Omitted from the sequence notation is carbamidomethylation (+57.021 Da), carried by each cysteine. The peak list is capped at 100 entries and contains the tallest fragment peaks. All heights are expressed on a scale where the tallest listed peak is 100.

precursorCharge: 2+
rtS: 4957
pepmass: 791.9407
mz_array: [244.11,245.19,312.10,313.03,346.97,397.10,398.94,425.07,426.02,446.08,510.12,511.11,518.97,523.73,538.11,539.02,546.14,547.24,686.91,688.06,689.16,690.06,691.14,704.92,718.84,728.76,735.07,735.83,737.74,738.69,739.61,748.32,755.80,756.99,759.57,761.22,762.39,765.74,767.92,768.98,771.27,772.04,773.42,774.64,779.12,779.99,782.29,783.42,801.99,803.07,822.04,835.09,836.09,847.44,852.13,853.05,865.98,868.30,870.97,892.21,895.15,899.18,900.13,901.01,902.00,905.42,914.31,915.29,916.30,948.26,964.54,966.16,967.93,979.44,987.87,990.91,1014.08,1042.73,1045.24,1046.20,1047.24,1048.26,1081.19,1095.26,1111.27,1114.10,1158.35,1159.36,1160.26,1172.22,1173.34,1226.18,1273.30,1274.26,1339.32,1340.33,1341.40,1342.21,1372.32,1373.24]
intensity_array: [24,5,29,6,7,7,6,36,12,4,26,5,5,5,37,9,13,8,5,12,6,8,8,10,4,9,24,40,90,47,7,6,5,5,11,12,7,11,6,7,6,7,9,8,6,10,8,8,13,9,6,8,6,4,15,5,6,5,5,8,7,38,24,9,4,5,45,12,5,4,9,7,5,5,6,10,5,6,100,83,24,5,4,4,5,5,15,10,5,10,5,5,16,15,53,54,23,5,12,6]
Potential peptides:
* LPVDLPLFSEIDPK [99%]
Modified residues: none
Elemental formula: C75H119N15O22
Calculated monoisotopic mass: 1581.8654 Da
Observed mass: 1581.867 Da
Residues whose order the peaks leave open: S9-E10, I11-D12, P13-K14
Peak labels:
244.11  y(2)+
688.06  y(6)+
835.09  y(7)+
948.26  y(8)+
1045.24  y(9)+
1158.35  y(10)+
1273.30  y(11)+
1372.32  y(12)+
735.83  y(13)++
425.07  b(4)+
538.11  b(5)+
748.32  b(7)+
895.15  b(8)+
1111.27  b(10)+
1339.32  b(12)+
397.10  a(4)+
510.12  a(5)+
426.02  b(4)+ 13C
539.02  b(5)+ 13C
689.16  y(6)+ 13C
1046.20  y(9)+ 13C
1159.36  y(10)+ 13C
1274.26  y(11)+ 13C
1340.33  b(12)+ 13C
1373.24  y(12)+ 13C

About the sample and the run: The protease here was trypsin. Fragmentation by CID. Fragment tolerance: 0.5 m/z.